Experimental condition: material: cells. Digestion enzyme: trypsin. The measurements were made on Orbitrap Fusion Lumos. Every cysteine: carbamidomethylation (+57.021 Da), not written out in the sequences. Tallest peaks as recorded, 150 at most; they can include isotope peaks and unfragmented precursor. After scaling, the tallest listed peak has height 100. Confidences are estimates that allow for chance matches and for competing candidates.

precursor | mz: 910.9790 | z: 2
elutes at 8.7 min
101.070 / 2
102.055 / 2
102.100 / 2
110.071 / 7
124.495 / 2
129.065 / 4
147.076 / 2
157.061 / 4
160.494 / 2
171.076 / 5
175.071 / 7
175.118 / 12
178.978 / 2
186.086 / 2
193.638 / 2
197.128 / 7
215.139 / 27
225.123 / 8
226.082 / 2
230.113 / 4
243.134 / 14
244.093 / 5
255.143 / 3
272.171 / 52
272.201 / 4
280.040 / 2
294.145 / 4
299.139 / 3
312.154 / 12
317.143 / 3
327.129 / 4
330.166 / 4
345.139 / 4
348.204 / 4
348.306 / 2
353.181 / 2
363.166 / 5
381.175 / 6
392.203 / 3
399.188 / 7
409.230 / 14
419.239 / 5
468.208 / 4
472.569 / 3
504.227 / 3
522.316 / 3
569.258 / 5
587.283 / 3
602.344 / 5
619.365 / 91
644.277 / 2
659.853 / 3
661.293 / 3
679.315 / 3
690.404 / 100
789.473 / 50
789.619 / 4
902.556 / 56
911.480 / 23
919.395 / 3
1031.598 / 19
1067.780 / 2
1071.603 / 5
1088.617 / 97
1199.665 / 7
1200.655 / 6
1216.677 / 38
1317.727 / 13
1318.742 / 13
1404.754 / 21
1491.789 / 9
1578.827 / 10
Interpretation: ELSSSTQGELVAPLHPR
Match probability: 99%
Formula: C78H129N23O27; Matched intensity: 84%; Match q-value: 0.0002; Order not shown by the fragments: E1-L2
Peak annotations: Q immonium (101.07); a1 (102.06); H immonium (110.07); internal SS-CO (147.08); internal SS-H2O (157.06); internal SS (175.07); y1 (175.12); internal QG (186.09); a2 (215.14); b2-H2O (225.12); internal TQ (230.11); b2 (243.13); y2-NH3 (255.14); y2 (272.17); b3-H2O (312.15); internal STQ (317.14); b3 (330.17); internal PLH (348.20); y3-NH3 (392.20); b4-H2O (399.19); y3 (409.23); internal APLH (419.24); b5 (504.23); y4 (522.32); y5-NH3 (602.34); y5 (619.37); y6 (690.40); y7 (789.47); y8 (902.56); b9 (919.40); y9 (1031.60); y10-NH3 (1071.60); y10 (1088.62); y11 (1216.68); y12 (1317.73); y12 isotope (1318.74); y13 (1404.75); y14 (1491.79); y15 (1578.83)